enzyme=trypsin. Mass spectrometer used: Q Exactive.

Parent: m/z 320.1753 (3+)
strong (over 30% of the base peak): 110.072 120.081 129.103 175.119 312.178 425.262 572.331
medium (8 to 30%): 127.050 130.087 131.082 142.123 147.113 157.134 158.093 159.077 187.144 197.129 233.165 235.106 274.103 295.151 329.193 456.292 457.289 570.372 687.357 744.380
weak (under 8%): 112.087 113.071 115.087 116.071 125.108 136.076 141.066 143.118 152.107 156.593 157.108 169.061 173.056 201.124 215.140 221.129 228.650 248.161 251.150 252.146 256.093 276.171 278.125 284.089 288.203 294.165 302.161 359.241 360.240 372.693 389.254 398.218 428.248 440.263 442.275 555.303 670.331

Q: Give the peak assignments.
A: 175.119 (y1 +R) | 312.178 (y2 +H) | 156.593 (y2++) | 425.262 (y3 +I) | 572.331 (y4 +F) | 687.357 (y5 +D) | 744.380 (y6 +G) | 372.693 (y6++) | 215.140 (b2 +LT) | 157.108 (y1-H2O) | 158.093 (y1-NH3) | 294.165 (y2-H2O) | 295.151 (y2-NH3) | 555.303 (y4-NH3) | 670.331 (y5-NH3) | 197.129 (b2-H2O) | 187.144 (a2) | 131.082 (int TG-CO) | 141.066 (int TG-H2O) | 159.077 (int TG) | 173.056 (int GD) | 251.150 (int IH) | 256.093 (int TGD-H2O) | 274.103 (int TGD) | 398.218 (int FIH) | 110.072 (imm H) | 112.087 (imm R-NH3) | 120.081 (imm F)

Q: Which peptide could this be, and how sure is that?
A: LTGDFIHR (confidence 0.99)